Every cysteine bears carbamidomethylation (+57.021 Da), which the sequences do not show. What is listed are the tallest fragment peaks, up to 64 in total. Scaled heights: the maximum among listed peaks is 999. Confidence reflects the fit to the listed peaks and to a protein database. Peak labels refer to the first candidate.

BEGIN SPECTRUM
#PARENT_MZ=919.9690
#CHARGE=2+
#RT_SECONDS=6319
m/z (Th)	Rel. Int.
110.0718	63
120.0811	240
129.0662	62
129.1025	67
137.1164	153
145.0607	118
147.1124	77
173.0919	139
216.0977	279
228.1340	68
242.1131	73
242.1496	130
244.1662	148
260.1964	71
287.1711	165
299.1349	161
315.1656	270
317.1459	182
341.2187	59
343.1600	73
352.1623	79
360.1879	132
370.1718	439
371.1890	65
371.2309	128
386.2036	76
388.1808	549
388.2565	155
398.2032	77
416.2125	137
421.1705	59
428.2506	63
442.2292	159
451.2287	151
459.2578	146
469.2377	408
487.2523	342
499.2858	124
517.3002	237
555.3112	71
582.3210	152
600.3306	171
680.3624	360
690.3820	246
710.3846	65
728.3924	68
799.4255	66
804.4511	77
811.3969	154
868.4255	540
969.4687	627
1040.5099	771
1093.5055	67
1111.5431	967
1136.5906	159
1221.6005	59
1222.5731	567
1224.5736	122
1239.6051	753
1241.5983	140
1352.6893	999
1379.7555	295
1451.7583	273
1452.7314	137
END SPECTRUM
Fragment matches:
147.1124: y1 +K
260.1964: y2 +L
388.2565: y3 +Q
517.3002: y4 +E
680.3624: y5 +Y
811.3969: y6 +M
868.4255: y7 +G
969.4687: y8 +T
1040.5099: y9 +A
1111.5431: y10 +A
1239.6051: y11 +Q
1352.6893: y12 +L
1451.7583: y13 +V
173.0919: b2 +AT
317.1459: b4 +SG
388.1808: b5 +A
487.2523: b6 +V
600.3306: b7 +L
728.3924: b8 +Q
799.4255: b9 +A
129.1025: y1-H2O
371.2309: y3-NH3
499.2858: y4-H2O
1221.6005: y11-H2O
1222.5731: y11-NH3
242.1131: b3-H2O
299.1349: b4-H2O
370.1718: b5-H2O
469.2377: b6-H2O
582.3210: b7-H2O
710.3846: b8-H2O
360.1879: a5
459.2578: a6
129.0662: GA internal
145.0607: SG internal
216.0977: SGA internal
228.1340: GAV internal
242.1496: LQ internal
315.1656: SGAV internal
341.2187: VLQ internal
421.1705: YEQ internal
Peptide candidates:
* ATSGAVLQAATGMYEQLK (confident, 99%)
Molecular formula: C79H131N21O27S
Monoisotopic mass: 1837.9244 Da
Share of listed intensity explained: 79%
Backbone bonds with an ion: 15 of 17
Protein: 26S proteasome non-ATPase regulatory subunit 8 (PSMD8, P48556)
Residues: 82-99
Organism: Homo sapiens

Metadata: The sample was sourced from Homo sapiens. Experimental condition: material: cultured cells; method: SILAC triplex (light, medium, heavy), Q Exactive HCD DDA; mixed cell types: embryonic stem cells, embryonic stem cell-derived MSC, bone marrow-derived MSC; extract: cytosolic protein fraction; fraction: 6. Fragmentation used: HCD.